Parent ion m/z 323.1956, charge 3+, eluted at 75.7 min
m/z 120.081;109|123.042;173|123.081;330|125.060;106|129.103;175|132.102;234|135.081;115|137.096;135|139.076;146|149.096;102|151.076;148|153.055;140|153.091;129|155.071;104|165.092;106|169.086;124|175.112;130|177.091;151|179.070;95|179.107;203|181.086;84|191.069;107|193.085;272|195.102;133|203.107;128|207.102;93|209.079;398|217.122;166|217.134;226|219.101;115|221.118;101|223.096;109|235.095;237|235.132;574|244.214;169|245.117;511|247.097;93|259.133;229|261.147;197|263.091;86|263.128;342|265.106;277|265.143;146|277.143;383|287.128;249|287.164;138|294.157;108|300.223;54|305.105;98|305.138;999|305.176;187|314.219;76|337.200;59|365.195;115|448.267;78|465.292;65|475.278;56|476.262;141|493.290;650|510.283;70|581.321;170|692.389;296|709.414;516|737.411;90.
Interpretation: KAVGHPFVI (good, 90%)
PTMs: none
Chemical formula: C47H74N12O10
Calculated monoisotopic mass: 966.5651 Da
Mass error: -0.1 ppm
Intensity explained: 16%
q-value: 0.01
Residues whose order the peaks leave open: K1-H5, P6-F7
Identified fragments:
120.081 imm. F
132.102 y(1)
287.164 b(6)-NH3++
465.292 a(5)
475.278 b(5)-H2O
476.262 b(5)-NH3
493.290 b(5)
709.414 a(7)
737.411 b(7)

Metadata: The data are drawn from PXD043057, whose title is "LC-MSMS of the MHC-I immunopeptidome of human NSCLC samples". Sample: Homo sapiens. Sample details: material: lung tumor tissue; clinical group: non-small cell lung carcinoma; extract: MHC class I immunoprecipitation (W6/32), eluted peptides. Enzyme: none (no digestion step). Analysis was carried out on orbitrap.